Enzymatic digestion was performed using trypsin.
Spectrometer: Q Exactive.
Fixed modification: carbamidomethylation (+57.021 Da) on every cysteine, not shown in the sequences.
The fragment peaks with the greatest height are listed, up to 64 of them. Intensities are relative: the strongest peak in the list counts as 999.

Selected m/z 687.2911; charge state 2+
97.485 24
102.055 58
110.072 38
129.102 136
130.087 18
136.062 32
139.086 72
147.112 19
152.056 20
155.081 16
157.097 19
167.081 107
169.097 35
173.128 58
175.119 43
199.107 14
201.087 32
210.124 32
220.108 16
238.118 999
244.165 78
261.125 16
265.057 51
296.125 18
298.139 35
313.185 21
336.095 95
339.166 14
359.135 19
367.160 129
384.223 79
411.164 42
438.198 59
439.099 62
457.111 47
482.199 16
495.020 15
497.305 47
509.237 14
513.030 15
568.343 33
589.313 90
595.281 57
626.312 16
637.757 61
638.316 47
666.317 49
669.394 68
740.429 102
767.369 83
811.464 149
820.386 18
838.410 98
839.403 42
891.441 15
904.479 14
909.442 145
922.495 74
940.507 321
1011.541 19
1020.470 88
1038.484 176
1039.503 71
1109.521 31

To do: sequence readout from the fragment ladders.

The precursor, m/z 687.2911 with charge state 2+, has neutral mass 1372.568 Da.

Beginning at water plus a proton (19.018), read the y ions from the C-terminus:
y1 147.112: +128.094 = K
y2 244.165: +97.053 = P
y3 411.164: +166.999 = S(+79.97)
y4 482.199: +71.035 = A
y5 595.281: +113.082 = L/I
y6 666.317: +71.036 = A
y7 767.369: +101.052 = T
y8 838.410: +71.041 = A
y9 909.442: +71.032 = A
y10 1038.484: +129.042 = E
y11 1109.521: +71.037 = A
What remains between the final y ion and the whole peptide (MH+)? 264.05 = an unread stretch

b-ion ladder, read starting at the N-terminus, from a single proton (1.007):
b 265.057: +264.050 = an unread stretch
b 336.095: +71.038 = A

That gives <264.050>AEAATALAS[Phospho]PK; these steps do not settle the rest. Mass does not tell L from I, so L stands for either.

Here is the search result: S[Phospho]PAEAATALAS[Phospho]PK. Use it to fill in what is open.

Gap 264.050 -> S[Phospho]P (264.051)
Total: 1372.568 Da calculated, 1372.568 Da from the precursor.

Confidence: 99%
Annotation: 147.112: y1; 244.165: y2; 411.164: y3; 482.199: y4; 595.281: y5; 666.317: y6; 767.369: y7; 838.410: y8; 909.442: y9; 1038.484: y10; 1109.521: y11; 265.057: b2; 336.095: b3; 129.102: y1-18; 130.087: y1-17; 313.185: y3-98; 384.223: y4-98; 497.305: y5-98; 568.343: y6-98; 669.394: y7-98; 740.429: y8-98; 811.464: y9-98; 940.507: y10-98; 1020.470: y10-18; 1011.541: y11-98; 167.081: b2-98; 238.118: b3-98; 367.160: b4-98; 438.198: b5-98; 509.237: b6-98; 169.097: internal PA; 201.087: internal AE; 298.139: internal PAE; 102.055: immonium E